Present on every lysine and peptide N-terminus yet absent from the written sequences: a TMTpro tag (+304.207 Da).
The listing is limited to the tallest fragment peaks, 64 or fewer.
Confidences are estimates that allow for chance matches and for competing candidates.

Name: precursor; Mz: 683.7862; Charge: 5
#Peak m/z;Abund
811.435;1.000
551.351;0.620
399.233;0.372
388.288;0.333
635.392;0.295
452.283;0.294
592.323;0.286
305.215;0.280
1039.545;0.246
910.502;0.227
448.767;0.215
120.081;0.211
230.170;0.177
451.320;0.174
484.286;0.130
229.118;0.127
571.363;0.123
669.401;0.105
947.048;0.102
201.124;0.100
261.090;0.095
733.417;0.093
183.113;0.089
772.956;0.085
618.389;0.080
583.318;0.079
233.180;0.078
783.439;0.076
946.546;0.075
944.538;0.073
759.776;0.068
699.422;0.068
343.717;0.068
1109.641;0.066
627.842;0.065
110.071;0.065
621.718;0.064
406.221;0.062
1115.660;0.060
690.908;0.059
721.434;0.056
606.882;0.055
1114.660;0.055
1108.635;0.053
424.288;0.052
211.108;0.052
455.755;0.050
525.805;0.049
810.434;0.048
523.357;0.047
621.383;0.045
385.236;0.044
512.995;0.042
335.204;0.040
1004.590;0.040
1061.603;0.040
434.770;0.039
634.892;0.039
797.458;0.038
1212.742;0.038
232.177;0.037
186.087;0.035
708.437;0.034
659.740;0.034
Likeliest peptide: FVMEVEVDGQKFQGAGSNKK
Conf.: secure
Chemical formula: C128[13C]28H252N30[15N]8O43S
Monoisotopic mass: 3413.9123 Da
Share of listed intensity explained: 59%
Bond coverage: 14 of 19
Assigned peaks:
811.435 b4
551.351 b2
635.392 y7++
452.283 b1
305.215 tag ion
1039.545 b6
910.502 b5
120.081 imm(F)
451.320 y1
229.118 internal EV
571.363 y5++
201.124 internal EV-CO
261.090 internal ME
733.417 internal DGQK
772.956 y9++
618.389 internal GQK
783.439 a4
759.776 y13+++
699.422 y8++
690.908 y8-NH3++
721.434 y12+++
606.882 y6++
424.288 a1
211.108 internal EV-H2O
523.357 a2
186.087 internal GQ
708.437 internal QKF
659.740 y10+++

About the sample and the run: Organism of origin: Homo sapiens. Sample conditions: strain: LNCaP; material: nuclear lysate. Digestion was done with trypsin. The instrument in this experiment was Orbitrap Exploris 480; ions were fragmented by HCD.